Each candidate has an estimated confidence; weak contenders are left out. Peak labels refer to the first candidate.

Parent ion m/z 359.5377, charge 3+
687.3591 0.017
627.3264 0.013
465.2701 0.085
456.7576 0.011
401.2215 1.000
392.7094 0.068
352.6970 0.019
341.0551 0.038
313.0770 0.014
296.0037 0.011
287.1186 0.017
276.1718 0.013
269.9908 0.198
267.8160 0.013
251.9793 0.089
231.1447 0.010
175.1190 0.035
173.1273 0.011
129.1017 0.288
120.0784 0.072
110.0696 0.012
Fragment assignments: 175.1190 y(1) +R, 401.2215 y(3) +PE, 352.6970 y(5)++ +FR, 267.8160 y(6)+++ +P, 465.2701 y(7)++ +K, 276.1718 b(2) +FK, 687.3591 y(5)-NH3, 392.7094 y(6)-NH3++, 456.7576 y(7)-NH3++, 627.3264 PFRPE internal, 120.0784 imm F
Match: FKPFRPER
Assignment confidence: 98%
Chemical formula: C51H77N15O11 | Precursor error: -1.3 ppm | Explained intensity: 66% | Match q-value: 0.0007 | Protein's organism: Heligmosomoides polygyrus | Neutral mass: 1075.591 Da

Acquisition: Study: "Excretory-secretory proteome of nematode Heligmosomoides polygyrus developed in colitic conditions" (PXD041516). Sampled organism(s): Heligmosomoides polygyrus bakeri. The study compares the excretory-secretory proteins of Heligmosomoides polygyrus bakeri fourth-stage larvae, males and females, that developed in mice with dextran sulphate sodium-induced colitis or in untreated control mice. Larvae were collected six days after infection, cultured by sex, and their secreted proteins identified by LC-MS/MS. Conditions of this sample: material: excretory-secretory products; time: L4 stage (6 days post infection). Proteolytic enzyme: trypsin. Spectrometer: LTQ Orbitrap Elite.